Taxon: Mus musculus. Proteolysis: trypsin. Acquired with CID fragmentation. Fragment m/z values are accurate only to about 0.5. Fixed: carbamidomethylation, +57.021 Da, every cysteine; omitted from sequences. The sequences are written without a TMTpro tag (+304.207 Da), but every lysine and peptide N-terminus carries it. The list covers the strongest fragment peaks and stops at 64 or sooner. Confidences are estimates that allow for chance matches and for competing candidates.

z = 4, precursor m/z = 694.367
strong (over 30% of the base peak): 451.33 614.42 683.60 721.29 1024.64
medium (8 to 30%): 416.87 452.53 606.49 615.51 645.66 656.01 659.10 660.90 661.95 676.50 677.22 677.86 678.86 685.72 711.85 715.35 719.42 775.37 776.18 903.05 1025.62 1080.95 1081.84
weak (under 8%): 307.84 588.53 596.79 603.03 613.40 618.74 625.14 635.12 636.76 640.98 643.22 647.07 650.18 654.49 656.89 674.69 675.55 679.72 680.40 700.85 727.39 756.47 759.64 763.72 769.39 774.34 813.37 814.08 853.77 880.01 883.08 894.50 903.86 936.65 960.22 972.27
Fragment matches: -
Proposed peptide: no reliable match
Measured neutral mass: 2773.439 Da